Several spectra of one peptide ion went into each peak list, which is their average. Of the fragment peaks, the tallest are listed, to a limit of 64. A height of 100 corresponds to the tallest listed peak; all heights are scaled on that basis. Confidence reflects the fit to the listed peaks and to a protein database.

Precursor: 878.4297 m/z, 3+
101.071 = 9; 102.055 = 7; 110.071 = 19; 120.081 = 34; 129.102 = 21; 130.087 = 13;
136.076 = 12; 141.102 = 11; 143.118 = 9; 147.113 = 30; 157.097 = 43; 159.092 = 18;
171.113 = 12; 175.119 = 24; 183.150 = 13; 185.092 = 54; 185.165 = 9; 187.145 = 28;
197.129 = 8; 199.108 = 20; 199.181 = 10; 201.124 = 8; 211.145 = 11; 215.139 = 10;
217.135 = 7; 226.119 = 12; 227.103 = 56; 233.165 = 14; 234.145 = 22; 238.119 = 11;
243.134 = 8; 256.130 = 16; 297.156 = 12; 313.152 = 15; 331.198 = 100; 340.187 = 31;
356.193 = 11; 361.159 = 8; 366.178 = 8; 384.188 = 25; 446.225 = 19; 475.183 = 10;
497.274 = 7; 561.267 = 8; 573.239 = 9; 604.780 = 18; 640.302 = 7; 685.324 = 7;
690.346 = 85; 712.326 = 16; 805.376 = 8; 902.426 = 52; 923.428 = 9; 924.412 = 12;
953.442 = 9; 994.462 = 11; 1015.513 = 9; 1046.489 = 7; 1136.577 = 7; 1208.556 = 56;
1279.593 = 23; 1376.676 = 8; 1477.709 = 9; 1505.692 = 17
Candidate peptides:
- SPAGAIQFEAVDAPEIIPDPFDPSK plus a sodium ion in place of a proton (+21.982 Da), site not determined (confidence 99%)
Species: Escherichia coli
Peak identities: y1 147.113; y2 234.145; y3 331.198; y4 446.225; y6 690.346; y7 805.376; y8 902.426; y9 1015.513; b2 185.092; b3 256.130; b4 313.152; b5 384.188; b6 497.274; b9 923.428; b10 994.462; b12 1208.556; b13 1279.593; b15 1505.692; y1-H2O 129.102; y1-NH3 130.087; b3-H2O 238.119; b5-H2O 366.178; a2 157.097; a5 356.193; a15 1477.709; int(AV-CO) 143.118; int(AV) 171.113; int(IP-CO) 183.150; int(PE-CO) 199.108; int(IP) 211.145; int(EI-CO) 215.139; int(PAG) 226.119; int(PE) 227.103; int(EI) 243.134; int(PAGA) 297.156; int(PEI) 340.187; int(DPFD) 475.183; imm(Q) 101.071; imm(E) 102.055; imm(F) 120.081

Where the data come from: The sample was prepared from Escherichia coli. Precursors were fragmented using HCD.